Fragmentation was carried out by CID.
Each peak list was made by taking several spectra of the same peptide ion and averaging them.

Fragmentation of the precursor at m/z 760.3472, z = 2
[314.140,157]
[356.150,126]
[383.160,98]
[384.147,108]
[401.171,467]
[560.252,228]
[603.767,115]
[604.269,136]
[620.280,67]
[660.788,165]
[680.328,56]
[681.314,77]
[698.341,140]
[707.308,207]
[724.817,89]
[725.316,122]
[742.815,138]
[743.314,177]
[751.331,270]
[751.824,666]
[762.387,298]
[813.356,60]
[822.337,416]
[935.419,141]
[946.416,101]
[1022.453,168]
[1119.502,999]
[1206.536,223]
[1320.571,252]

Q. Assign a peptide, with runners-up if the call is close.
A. AQNSPSLDSDSAAEK
Confidence: 99%
Lower-ranked matches: -

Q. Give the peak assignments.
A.
y6	620.280
y7	707.308
y8	822.337
y9	935.419
y10	1022.453
y11	1119.502
y11(2+)	560.252
y12	1206.536
y12(2+)	603.767
y13	1320.571
y13(2+)	660.788
y14(2+)	724.817
b3	314.140
b4	401.171
b7	698.341
b8	813.356
b4-H2O	383.160
b4-NH3	384.147
b7-H2O	680.328
b7-NH3	681.314
p-H2O(2+)	751.331
p-NH3(2+)	751.824
y12(2+) isotope	604.269
y14(2+) isotope	725.316

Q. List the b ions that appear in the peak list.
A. b3, b4, b7 and b8.